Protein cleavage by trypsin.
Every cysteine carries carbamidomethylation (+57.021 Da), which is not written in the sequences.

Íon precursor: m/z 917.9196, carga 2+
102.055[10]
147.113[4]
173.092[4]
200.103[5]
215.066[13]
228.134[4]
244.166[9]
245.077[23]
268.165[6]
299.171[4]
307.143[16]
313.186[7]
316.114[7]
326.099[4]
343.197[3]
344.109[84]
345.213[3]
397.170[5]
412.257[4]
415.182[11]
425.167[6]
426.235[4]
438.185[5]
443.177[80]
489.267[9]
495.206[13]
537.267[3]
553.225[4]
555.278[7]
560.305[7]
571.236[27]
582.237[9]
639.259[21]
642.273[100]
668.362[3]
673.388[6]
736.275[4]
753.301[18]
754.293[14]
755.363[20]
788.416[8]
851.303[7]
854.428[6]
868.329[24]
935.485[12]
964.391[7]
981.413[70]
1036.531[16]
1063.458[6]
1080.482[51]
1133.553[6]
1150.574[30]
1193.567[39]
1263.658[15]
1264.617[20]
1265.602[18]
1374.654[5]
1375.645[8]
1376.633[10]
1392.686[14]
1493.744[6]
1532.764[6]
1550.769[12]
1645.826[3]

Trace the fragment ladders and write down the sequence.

For the precursor at m/z 917.9196 in charge state 2+, the neutral mass is 1833.825 Da.

The y series is read from the C-terminus and starts from water plus a proton (19.018):
y1 147.113: +128.095 = K
y2 307.143: +160.030 = C(+57.02)
y3 438.185: +131.042 = M
y4 495.206: +57.021 = G
y5 582.237: +87.031 = S
y6 639.259: +57.022 = G
y7 753.301: +114.042 = N
y8 868.329: +115.028 = D
y9 981.413: +113.084 = L/I
y10 1080.482: +99.069 = V
y11 1193.567: +113.085 = L/I
Subtracting the last y ion from MH+: 641.26 = a gap, left open

Starting from a proton (1.007), the b series reads from the N-terminus:
b? 215.066: +214.059 = a gap, left open
b? 344.109: +129.043 = E
b? 443.177: +99.068 = V
b? 571.236: +128.059 = Q
b? 642.273: +71.037 = A
b? 755.363: +113.090 = L/I
b? 854.428: +99.065 = V

So far the sequence reads [214.059]EVQALVLDNGSGMCK, with masses in place of the unread parts. Read L as L or I.

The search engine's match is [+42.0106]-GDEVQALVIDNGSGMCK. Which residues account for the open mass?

214.059 = [+42.0106]-GD (calculated 214.059)
Its calculated mass is 1833.824 Da, and the precursor gives 1833.825.

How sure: 99%
Ions assigned: E immonium = 102.055, y1 = 147.113, internal-QA = 200.103, b2 = 215.066, internal-VQ = 228.134, internal-DE = 245.077, internal-VQA = 299.171, y2 = 307.143, internal-QAL = 313.186, a3 = 316.114, b3-H2O = 326.099, b3 = 344.109, internal-VQAL = 412.257, a4 = 415.182, b4-H2O = 425.167, y3 = 438.185, b4 = 443.177, y4 = 495.206, b5-H2O = 553.225, b5 = 571.236, y5 = 582.237, y6 = 639.259, b6 = 642.273, y7-NH3 = 736.275, y7 = 753.301, b7 = 755.363, y8-NH3 = 851.303, b8 = 854.428, y8 = 868.329, y9-NH3 = 964.391, y9 = 981.413, y10-NH3 = 1063.458, y10 = 1080.482, y11 = 1193.567, y13-H2O = 1374.654, y13-NH3 = 1375.645
Apparently also in the isolation window: ATLGTELNTFDLAGSTPK [z=2] - b2 = 173.092, y2 = 244.166, b4 = 343.197, y3 = 345.213, y5 = 489.267, y6 = 560.305, y7 = 673.388, y8 = 788.416, y9 = 935.485, y10 = 1036.531, y11 = 1150.574, y12 = 1263.658, y14 = 1493.744, y15 = 1550.769